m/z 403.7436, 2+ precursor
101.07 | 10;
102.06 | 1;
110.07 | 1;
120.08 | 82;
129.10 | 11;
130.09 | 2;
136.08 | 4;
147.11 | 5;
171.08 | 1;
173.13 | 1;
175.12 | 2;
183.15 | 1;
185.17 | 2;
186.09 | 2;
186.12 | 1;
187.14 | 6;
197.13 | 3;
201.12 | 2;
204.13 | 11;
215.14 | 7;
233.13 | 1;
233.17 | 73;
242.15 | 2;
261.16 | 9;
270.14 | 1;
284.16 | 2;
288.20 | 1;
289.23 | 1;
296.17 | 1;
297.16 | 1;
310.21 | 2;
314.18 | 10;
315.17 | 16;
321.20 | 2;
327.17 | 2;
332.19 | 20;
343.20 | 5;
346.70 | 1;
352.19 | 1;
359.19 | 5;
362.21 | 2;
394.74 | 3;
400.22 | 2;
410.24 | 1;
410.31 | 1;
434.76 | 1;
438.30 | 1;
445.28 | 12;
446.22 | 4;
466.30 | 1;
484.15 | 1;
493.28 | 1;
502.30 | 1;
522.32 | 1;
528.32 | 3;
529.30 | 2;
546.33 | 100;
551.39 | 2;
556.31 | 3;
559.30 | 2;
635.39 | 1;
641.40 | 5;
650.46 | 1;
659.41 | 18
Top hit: FITLQGK
Chance of being right: 0.99
Modifications: none | Formula: C38H63N9O10 | Calculated monoisotopic mass: 805.4698 Da | Bond coverage: 6 of 6 | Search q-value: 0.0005 | Protein: Pyridoxamine 5'-phosphate oxidase (MMP0852, Q6LYX7) | Location: 83-89 | Species: Methanococcus maripaludis | Measured neutral mass: 805.473 Da | Stretches of unproven order: none
Peak assignments:
101.07 | 10 <immonium Q>;
102.06 | 1 <none>;
110.07 | 1 <none>;
120.08 | 82 <immonium F>;
129.10 | 11 <y1-H2O+>;
130.09 | 2 <y1-NH3+>;
136.08 | 4 <none>;
147.11 | 5 <y1+>;
171.08 | 1 <none>;
173.13 | 1 <none>;
175.12 | 2 <none>;
183.15 | 1 <none>;
185.17 | 2 <none>;
186.09 | 2 <int(QG)>;
186.12 | 1 <y2-H2O+>;
187.14 | 6 <int(IT-CO)>;
197.13 | 3 <int(IT-H2O)>;
201.12 | 2 <none>;
204.13 | 11 <y2+>;
215.14 | 7 <int(IT)>;
233.13 | 1 <none>;
233.17 | 73 <a2+>;
242.15 | 2 <int(LQ)>;
261.16 | 9 <b2+>;
270.14 | 1 <none>;
284.16 | 2 <none>;
288.20 | 1 <none>;
289.23 | 1 <none>;
296.17 | 1 <none>;
297.16 | 1 <none>;
310.21 | 2 <none>;
314.18 | 10 <y3-H2O+>;
315.17 | 16 <y3-NH3+>;
321.20 | 2 <y6-H2O++>;
327.17 | 2 <none>;
332.19 | 20 <y3+>;
343.20 | 5 <int(TLQ)>;
346.70 | 1 <none>;
352.19 | 1 <none>;
359.19 | 5 <none>;
362.21 | 2 <b3+>;
394.74 | 3 <p-H2O++>;
400.22 | 2 <int(TLQG)>;
410.24 | 1 <none>;
410.31 | 1 <none>;
434.76 | 1 <none>;
438.30 | 1 <none>;
445.28 | 12 <y4+>;
446.22 | 4 <none>;
466.30 | 1 <none>;
484.15 | 1 <none>;
493.28 | 1 <none>;
502.30 | 1 <none>;
522.32 | 1 <none>;
528.32 | 3 <y5-H2O+>;
529.30 | 2 <y5-NH3+>;
546.33 | 100 <y5+>;
551.39 | 2 <none>;
556.31 | 3 <none>;
559.30 | 2 <none>;
635.39 | 1 <none>;
641.40 | 5 <y6-H2O+>;
650.46 | 1 <none>;
659.41 | 18 <y6+>

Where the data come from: Species listed for the study: Nitratidesulfovibrio vulgaris str. Hildenborough and Methanococcus maripaludis S2. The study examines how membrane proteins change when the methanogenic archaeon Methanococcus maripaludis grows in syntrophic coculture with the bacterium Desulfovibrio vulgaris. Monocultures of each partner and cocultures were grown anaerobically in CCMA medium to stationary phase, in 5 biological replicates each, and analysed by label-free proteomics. Experimental condition: treatment: monoculture; material: whole cells; medium: CCMA medium, anaerobic, 37 °C; time: stationary phase. Enzymatic digestion was performed using trypsin. The peptide ions were fragmented by HCD; the mass spectrometer was Orbitrap Exploris 480.